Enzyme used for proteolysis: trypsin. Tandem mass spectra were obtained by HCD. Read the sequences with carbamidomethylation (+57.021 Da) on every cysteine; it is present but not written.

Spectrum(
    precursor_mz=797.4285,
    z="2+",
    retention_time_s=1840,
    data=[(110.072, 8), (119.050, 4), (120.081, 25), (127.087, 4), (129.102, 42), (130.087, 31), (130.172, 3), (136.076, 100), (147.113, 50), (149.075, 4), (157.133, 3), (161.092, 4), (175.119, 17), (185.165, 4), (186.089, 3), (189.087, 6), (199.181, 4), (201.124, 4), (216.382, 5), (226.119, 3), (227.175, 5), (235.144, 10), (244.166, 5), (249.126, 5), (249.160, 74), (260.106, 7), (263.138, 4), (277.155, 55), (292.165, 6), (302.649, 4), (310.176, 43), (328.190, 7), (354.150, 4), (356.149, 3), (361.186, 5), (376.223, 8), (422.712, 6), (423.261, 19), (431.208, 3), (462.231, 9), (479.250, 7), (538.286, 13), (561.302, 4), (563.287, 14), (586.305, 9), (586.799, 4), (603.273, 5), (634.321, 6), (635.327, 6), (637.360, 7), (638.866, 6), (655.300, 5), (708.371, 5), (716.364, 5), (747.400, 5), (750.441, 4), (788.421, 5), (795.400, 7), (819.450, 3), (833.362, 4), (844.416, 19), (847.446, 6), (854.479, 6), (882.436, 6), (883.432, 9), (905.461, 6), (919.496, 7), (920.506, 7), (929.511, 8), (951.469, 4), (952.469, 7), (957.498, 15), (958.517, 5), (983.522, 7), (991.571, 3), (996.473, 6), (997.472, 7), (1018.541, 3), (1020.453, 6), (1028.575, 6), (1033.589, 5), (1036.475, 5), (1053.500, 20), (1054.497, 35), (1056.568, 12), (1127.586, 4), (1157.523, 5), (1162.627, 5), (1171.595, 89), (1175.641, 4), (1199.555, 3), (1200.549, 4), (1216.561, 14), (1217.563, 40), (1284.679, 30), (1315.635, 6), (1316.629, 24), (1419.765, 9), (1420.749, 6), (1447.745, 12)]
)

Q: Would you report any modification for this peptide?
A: No modifications to list.

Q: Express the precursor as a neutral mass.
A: From (m/z − 1.00728) × 2 we get 1592.842 Da.

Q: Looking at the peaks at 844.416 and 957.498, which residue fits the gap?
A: The step is 113.082; leucine or isoleucine (L/I) has residue mass 113.084 and matches it.

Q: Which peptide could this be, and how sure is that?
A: TSEERLQIVDLYK [0.99]

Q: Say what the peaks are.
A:
y1-H2O+	129.10
y1-NH3+	130.09
immonium Y	136.08
y1+	147.11
a2+	161.09
b2+	189.09
int LY-CO	249.16
int LY	277.16
y2-H2O+	292.17
y2+	310.18
b7++	422.71
y3+	423.26
b8++	479.25
y4+	538.29
b10++	586.31
b5+	603.27
y5+	637.36
y10++	638.87
b6+	716.36
y6+	750.44
precursor-H2O++	788.42
b7+	844.42
a8+	929.51
b8+	957.50
y8+	991.57
a9+	1028.58
b9+	1056.57
b10+	1171.60
b11+	1284.68
b12+	1447.75

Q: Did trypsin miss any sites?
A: 1 missed, following R5.

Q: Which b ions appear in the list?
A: b2, b5, b6, b7, b8, b9, b10, b11 and b12.

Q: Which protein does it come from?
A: Annexin (EmuJ_000193700, A0A087W0H7), residues 60 to 72.

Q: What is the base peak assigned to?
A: m/z 136.076: immonium Y, the immonium ion of tyrosine.